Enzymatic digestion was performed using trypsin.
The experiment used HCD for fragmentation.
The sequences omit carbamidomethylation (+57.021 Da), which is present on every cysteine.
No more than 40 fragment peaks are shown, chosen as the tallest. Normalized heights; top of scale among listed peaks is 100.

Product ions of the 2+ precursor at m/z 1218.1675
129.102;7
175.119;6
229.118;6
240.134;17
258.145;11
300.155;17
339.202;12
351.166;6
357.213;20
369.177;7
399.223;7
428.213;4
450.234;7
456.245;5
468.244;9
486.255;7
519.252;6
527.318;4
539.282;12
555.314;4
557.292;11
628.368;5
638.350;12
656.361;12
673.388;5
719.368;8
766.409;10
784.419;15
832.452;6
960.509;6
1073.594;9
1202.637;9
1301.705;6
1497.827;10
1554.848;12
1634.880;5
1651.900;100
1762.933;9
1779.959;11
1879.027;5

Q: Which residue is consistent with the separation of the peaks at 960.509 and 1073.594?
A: The gap amounts to 113.085; the matching residue is leucine or isoleucine (L/I) at residue mass 113.084.

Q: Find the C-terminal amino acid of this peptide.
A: R, that is, arginine.

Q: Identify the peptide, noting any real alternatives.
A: EKVEAVQPGPVVELQLSLSQER
Probability correct: 99%
Lower-ranked matches: none close

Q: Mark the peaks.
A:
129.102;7 [n/a]
175.119;6 [y1]
229.118;6 [VE internal]
240.134;17 [b2-H2O]
258.145;11 [b2]
300.155;17 [VEA internal]
339.202;12 [b3-H2O]
351.166;6 [n/a]
357.213;20 [b3]
369.177;7 [n/a]
399.223;7 [VEAV internal]
428.213;4 [EAVQ internal]
450.234;7 [n/a]
456.245;5 [n/a]
468.244;9 [b4-H2O]
486.255;7 [b4]
519.252;6 [y4]
527.318;4 [n/a]
539.282;12 [b5-H2O]
555.314;4 [n/a]
557.292;11 [b5]
628.368;5 [a6]
638.350;12 [b6-H2O]
656.361;12 [b6]
673.388;5 [n/a]
719.368;8 [y6]
766.409;10 [b7-H2O]
784.419;15 [b7]
832.452;6 [y7]
960.509;6 [y8]
1073.594;9 [y9]
1202.637;9 [y10]
1301.705;6 [y11]
1497.827;10 [y13]
1554.848;12 [y14]
1634.880;5 [y15-NH3]
1651.900;100 [y15]
1762.933;9 [y16-NH3]
1779.959;11 [y16]
1879.027;5 [y17]

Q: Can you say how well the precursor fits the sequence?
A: The expected m/z is 1218.1607, making the error +5.6 ppm.

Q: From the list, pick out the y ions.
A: y1, y4, y6, y7, y8, y9, y10, y11, y13, y14, y15, y16 and y17.

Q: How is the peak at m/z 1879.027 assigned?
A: The peak at m/z 1879.027 is assigned to y17, which represents the last 17 residues (VQPGPVVELQLSLSQER), charge 1+.

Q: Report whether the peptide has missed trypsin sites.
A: 1 found, after K2.